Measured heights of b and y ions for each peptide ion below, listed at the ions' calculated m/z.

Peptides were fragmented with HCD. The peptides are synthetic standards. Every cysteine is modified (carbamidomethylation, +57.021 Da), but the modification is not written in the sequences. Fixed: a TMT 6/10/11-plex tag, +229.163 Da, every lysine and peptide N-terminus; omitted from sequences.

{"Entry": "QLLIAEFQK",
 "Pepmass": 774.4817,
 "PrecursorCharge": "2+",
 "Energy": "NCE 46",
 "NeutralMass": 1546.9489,
 "mz_values": [358.229, 376.276, 471.313, 504.334, 584.397, 651.403, 697.481, 768.518, 780.445, 851.482, 897.561, 964.567],
 "intensity_values": [100, 16, 67, 9, 45, 8, 13, 8, 4, 6, 3, 3],
 "assignment": ["b1", "y1", "b2", "y2", "b3", "y3", "b4", "b5", "y4", "y5", "b6", "y6"]}

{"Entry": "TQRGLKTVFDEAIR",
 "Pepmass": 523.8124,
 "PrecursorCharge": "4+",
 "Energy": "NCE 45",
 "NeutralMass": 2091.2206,
 "mz_values": [175.119, 288.203, 308.192, 331.218, 336.703, 359.240, 381.585, 393.245, 415.268, 448.291, 459.276, 488.283, 497.313, 535.656, 545.324, 571.874, 578.670, 588.011, 602.349, 603.310, 615.378, 622.398, 640.044, 654.380, 710.922, 739.432, 745.466, 750.378, 785.483, 802.980, 849.446, 867.501, 950.494],
 "intensity_values": [100, 7, 10, 16, 3, 37, 2, 2, 7, 9, 13, 68, 4, 77, 2, 3, 21, 2, 5, 22, 2, 3, 5, 8, 3, 7, 2, 29, 7, 15, 8, 5, 10],
 "assignment": ["y1", "y2", "b3++", "b1", "b4++", "y3", "b6+++", "b5++", "b7+++", "b8+++", "b2", "y4", "b9+++", "b10+++", "y12+++", "b6++", "b11+++", "y13+++", "b12+++", "y5", "b3", "b7++", "b13+++", "y9++", "y10++", "y11++", "b9++", "y6", "b5", "b10++", "y7", "b11++", "y8"]}

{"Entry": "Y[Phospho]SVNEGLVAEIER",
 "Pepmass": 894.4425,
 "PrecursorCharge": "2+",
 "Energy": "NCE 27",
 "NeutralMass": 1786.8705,
 "mz_values": [175.119, 304.162, 417.246, 473.200, 546.288, 560.232, 617.325, 659.300, 716.394, 773.343, 829.478, 902.386, 959.407, 1015.542, 1072.491, 1129.585, 1171.560, 1228.653, 1242.597, 1315.685, 1371.640, 1484.724, 1613.766],
 "intensity_values": [100, 23, 63, 39, 28, 15, 64, 37, 33, 32, 8, 79, 17, 18, 39, 29, 53, 9, 19, 28, 37, 8, 31],
 "assignment": ["y1", "y2", "y3", "b1", "y4", "b2", "y5", "b3", "y6", "b4", "y7", "b5", "b6", "y9", "b7", "y10", "b8", "y11", "b9", "y12", "b10", "b11", "b12"]}

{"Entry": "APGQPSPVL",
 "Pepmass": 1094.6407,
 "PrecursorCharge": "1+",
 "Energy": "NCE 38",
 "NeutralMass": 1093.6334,
 "mz_values": [231.170, 301.207, 328.223, 398.260, 415.255, 455.282, 512.308, 583.340, 680.393, 767.425, 794.441, 963.546],
 "intensity_values": [5, 100, 45, 7, 9, 28, 17, 63, 3, 9, 6, 1],
 "assignment": ["y2", "b1", "y3", "b2", "y4", "b3", "y5", "b4", "b5", "b6", "y8", "b8"]}

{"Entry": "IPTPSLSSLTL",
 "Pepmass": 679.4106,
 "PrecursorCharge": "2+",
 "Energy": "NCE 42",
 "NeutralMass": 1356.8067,
 "mz_values": [132.102, 233.150, 343.254, 440.307, 541.355, 725.440, 838.524, 925.556, 1012.588],
 "intensity_values": [8, 32, 94, 5, 100, 68, 11, 9, 10],
 "assignment": ["y1", "y2", "b1", "b2", "b3", "b5", "b6", "b7", "b8"]}

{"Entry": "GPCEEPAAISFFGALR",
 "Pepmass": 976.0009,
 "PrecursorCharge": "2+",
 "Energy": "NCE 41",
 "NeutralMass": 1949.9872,
 "mz_values": [175.119, 287.192, 288.203, 359.240, 384.244, 416.262, 544.275, 563.330, 673.318, 710.398, 797.430, 802.360, 899.413, 910.515, 970.450, 981.552, 1041.487, 1052.589, 1149.641, 1154.571, 1241.603, 1278.684, 1388.672, 1407.727, 1535.740, 1567.757, 1592.762, 1664.810],
 "intensity_values": [82, 60, 11, 7, 6, 18, 31, 15, 65, 13, 19, 100, 9, 10, 37, 11, 46, 6, 81, 10, 8, 17, 2, 6, 1, 3, 1, 6],
 "assignment": ["y1", "b1", "y2", "y3", "b2", "y4", "b3", "y5", "b4", "y6", "y7", "b5", "b6", "y8", "b7", "y9", "b8", "y10", "y11", "b9", "b10", "y12", "b11", "y13", "b12", "y14", "b13", "y15"]}

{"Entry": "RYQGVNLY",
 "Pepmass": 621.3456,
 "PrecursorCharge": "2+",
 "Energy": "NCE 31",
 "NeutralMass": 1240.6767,
 "mz_values": [182.081, 295.165, 367.711, 386.271, 417.245, 474.267, 530.809, 549.335, 677.393, 734.415, 833.483, 947.526, 1060.610],
 "intensity_values": [9, 7, 4, 3, 9, 100, 36, 1, 3, 5, 11, 39, 5],
 "assignment": ["y1", "y2", "b4++", "b1", "b5++", "b6++", "b7++", "b2", "b3", "b4", "b5", "b6", "b7"]}